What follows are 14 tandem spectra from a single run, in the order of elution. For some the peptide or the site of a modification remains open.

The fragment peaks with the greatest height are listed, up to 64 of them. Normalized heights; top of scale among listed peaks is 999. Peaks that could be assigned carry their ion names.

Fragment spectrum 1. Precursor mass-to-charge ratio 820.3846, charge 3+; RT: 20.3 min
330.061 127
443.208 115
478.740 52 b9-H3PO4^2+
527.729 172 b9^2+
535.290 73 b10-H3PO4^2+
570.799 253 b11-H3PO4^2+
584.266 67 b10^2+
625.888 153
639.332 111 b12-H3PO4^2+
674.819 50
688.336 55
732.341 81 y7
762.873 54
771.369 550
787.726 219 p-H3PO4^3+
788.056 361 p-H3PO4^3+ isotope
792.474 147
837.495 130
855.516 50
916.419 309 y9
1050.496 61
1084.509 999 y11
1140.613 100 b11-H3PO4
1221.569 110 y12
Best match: RHSAS(ph)NLHALAHPAPSPGSC(cam)SPK
Chance of being right: 45%
Competing matches: RHS(ph)ASNLHALAHPAPSPGSC(cam)SPK 45%
The doubt is over which residue is modified.

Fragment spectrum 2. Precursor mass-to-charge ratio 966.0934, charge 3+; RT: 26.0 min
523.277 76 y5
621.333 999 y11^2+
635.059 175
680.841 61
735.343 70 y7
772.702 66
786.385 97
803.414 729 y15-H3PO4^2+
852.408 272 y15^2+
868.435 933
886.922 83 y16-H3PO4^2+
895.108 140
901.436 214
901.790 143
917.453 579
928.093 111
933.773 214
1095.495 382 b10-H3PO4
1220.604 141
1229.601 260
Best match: MITNSLNHDS(ph)PPST(ph)PPRRPDTSTSK
Chance of being right: 40%
Competing matches: MITNSLNHDS(ph)PPS(ph)TPPRRPDTSTSK 15%; other 45%
The doubt is over which residue is modified.

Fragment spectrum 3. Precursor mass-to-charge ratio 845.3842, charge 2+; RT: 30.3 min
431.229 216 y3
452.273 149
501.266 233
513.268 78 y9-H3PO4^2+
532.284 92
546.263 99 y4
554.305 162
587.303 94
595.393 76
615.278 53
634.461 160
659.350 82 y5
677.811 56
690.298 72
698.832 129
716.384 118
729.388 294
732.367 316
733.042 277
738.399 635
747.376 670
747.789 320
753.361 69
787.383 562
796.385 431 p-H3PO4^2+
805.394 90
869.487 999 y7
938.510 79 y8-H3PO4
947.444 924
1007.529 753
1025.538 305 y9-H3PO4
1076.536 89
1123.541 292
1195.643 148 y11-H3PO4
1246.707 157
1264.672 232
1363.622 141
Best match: KTS(ph)AVSS(ph)PLLDQQR
Chance of being right: 65%
Competing matches: KT(ph)SAVSS(ph)PLLDQQR 20%; KTS(ph)AVS(ph)SPLLDQQR 10%
The doubt is over which residue is modified.

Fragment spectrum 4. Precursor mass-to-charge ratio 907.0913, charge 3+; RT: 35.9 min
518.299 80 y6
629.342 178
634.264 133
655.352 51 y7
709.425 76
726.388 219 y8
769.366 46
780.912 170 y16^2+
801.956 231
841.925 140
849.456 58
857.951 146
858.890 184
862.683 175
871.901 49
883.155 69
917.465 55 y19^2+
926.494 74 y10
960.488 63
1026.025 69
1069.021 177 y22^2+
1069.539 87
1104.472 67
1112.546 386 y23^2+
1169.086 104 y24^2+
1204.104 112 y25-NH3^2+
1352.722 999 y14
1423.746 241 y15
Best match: S(ph)QSLSSTDSSVHAPSEITVAHGSGLGK
Chance of being right: 50%
Competing matches: SQS(ph)LSSTDSSVHAPSEITVAHGSGLGK 40%
The doubt is over which residue is modified.

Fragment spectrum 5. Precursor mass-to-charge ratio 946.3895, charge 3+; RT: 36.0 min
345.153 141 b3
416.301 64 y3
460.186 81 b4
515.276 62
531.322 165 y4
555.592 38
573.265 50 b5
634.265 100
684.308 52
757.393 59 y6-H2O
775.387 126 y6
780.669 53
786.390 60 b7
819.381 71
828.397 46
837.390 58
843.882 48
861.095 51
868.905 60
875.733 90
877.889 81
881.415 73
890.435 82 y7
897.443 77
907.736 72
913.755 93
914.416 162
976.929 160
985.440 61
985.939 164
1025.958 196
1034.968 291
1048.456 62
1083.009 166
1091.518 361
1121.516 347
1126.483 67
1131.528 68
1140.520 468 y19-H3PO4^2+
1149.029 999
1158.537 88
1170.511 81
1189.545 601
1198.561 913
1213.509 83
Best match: NMVDLVNTHHLHS(ph)SS(ph)DDEDDRLK
Chance of being right: 15%
Competing matches: NMVDLVNTHHLHS(ph)S(ph)SDDEDDRLK 15%; NMVDLVNTHHLHSS(ph)S(ph)DDEDDRLK 15%; NMVDLVNT(ph)HHLHS(ph)SSDDEDDRLK 15%; other 40%
The doubt is over which residue is modified.

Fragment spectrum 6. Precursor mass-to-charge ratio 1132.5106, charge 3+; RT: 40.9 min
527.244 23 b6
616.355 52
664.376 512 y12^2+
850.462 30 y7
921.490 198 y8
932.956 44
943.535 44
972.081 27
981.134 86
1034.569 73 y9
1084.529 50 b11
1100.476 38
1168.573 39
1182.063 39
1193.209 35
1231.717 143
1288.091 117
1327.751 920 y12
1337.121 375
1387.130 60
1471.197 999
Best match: GTEAPAVVTEEEDDDEET(ph)APPVIAPRPDHTK
Chance of being right: 35%
Competing matches: GTEAPAVVT(ph)EEEDDDEETAPPVIAPRPDHTK 25%; other 40%
The doubt is over which residue is modified.

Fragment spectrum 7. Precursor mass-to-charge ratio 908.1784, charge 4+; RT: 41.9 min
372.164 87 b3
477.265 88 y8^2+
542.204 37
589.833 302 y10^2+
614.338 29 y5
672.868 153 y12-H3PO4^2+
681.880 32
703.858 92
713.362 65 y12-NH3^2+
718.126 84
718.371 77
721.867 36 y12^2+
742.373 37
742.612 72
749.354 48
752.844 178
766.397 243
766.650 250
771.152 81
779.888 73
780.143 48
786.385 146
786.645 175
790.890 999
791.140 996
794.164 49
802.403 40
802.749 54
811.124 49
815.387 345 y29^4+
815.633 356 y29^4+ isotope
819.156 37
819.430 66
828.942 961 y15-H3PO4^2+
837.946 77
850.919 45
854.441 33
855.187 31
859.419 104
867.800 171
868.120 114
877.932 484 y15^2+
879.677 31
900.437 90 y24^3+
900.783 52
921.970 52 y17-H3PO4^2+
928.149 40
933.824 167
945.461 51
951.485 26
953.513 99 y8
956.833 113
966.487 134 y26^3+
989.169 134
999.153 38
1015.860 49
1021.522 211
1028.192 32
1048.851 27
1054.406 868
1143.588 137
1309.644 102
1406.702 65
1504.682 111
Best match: WGQPPS(ph)PTPVPRPPDADPNTPS(ph)PKPLEGRPER
Chance of being right: 55%
Competing matches: WGQPPSPT(ph)PVPRPPDADPNTPS(ph)PKPLEGRPER 30%; other 15%
The doubt is over which residue is modified.

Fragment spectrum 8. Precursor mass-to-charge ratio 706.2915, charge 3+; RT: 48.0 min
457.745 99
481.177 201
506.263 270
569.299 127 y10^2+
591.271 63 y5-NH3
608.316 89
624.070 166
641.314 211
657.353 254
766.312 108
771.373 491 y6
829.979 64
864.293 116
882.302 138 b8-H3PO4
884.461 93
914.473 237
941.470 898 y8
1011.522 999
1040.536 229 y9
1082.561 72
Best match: RSDSAS(ph)S(ph)EPVGIYQGFEK
Chance of being right: 20%
Competing matches: RSDS(ph)ASS(ph)EPVGIYQGFEK 15%; RS(ph)DSASS(ph)EPVGIYQGFEK 15%; RSDS(ph)AS(ph)SEPVGIYQGFEK 15%; other 35%
The doubt is over which residue is modified.

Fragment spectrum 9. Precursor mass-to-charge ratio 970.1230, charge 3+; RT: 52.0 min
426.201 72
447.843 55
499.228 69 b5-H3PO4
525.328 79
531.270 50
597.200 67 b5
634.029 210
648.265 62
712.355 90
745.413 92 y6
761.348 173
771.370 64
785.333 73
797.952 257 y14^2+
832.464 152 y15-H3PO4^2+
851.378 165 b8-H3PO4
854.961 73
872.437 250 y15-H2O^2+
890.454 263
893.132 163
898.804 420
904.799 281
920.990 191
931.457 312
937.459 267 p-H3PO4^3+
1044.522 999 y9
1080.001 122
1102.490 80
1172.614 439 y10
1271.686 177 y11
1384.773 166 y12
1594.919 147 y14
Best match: RT(ph)GSDHTNPTS(ph)PLLVKPSDLLEENK
Chance of being right: 45%
Competing matches: RTGS(ph)DHTNPTS(ph)PLLVKPSDLLEENK 40%; RTGSDHT(ph)NPTS(ph)PLLVKPSDLLEENK 5%; other 10%
The doubt is over which residue is modified.

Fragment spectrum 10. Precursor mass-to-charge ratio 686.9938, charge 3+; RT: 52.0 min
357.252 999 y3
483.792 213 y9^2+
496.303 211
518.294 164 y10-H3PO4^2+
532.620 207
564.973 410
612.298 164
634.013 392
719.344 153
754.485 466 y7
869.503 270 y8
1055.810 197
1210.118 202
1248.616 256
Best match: GIPHSAS(ph)PVS(ph)PDGVQIPLK
Chance of being right: 70%
Competing matches: GIPHS(ph)ASPVS(ph)PDGVQIPLK 15%; other 15%
The doubt is over which residue is modified.

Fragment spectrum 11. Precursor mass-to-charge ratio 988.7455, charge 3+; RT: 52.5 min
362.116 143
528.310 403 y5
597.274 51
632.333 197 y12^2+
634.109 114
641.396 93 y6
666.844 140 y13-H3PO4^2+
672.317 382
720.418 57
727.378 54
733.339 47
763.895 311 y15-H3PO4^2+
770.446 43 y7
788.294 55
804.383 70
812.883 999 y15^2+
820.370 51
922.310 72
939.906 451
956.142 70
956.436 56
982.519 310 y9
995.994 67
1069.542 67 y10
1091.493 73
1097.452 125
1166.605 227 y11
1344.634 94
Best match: MAESPC(cam)S(ph)PSGQQPPS(ph)PPSPDELPANVK
Chance of being right: 40%
Competing matches: MAES(ph)PC(cam)SPSGQQPPS(ph)PPSPDELPANVK 40%; MAESPC(cam)SPS(ph)GQQPPS(ph)PPSPDELPANVK 10%
The doubt is over which residue is modified.

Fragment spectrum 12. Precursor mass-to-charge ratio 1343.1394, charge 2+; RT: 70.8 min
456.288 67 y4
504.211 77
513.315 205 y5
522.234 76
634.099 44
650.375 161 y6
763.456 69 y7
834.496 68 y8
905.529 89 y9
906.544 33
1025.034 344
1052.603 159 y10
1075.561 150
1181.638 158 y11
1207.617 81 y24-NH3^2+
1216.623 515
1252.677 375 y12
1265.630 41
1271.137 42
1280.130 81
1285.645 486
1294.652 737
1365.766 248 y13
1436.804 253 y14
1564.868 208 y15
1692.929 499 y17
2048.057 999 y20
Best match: SS(ph)PGQTPEEGAQALAEFAALHGPALR
Chance of being right: 60%
Competing matches: SSPGQT(ph)PEEGAQALAEFAALHGPALR 25%; S(ph)SPGQTPEEGAQALAEFAALHGPALR 10%
The doubt is over which residue is modified.

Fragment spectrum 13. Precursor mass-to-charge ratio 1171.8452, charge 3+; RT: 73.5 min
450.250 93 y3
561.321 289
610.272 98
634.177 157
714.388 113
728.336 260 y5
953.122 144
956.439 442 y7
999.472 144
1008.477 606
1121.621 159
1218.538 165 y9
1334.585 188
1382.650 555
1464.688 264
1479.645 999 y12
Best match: SAAEMYGSVTEHPSPS(ph)PLLSSSFDLDYDFQR
Chance of being right: 20%
Competing matches: SAAEMYGSVTEHPS(ph)PSPLLSSSFDLDYDFQR 20%; SAAEMY(ph)GSVTEHPSPSPLLSSSFDLDYDFQR 5%; other 55%
The doubt is over which residue is modified.

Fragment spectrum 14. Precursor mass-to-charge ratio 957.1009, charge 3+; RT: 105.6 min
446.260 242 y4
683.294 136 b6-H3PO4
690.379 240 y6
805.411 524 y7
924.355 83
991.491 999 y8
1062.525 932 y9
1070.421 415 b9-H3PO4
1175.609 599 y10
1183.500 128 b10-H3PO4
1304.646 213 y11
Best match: S(ph)LQENEEEEIGNLELAWDMLDLAK
Chance of being right: 90%

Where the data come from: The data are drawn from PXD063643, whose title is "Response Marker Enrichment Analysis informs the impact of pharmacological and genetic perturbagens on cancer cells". Organism of origin: Homo sapiens. Recorded for this sample: strain: MV4-11; material: acute myeloid leukaemia cell line cells; health: acute myeloid leukaemia; treatment: cytarabine; dose: 2 µM; time: 24 h; extract: phosphopeptide enrichment (TiO2). The sample was digested using trypsin. Instrument for these spectra: Q Exactive.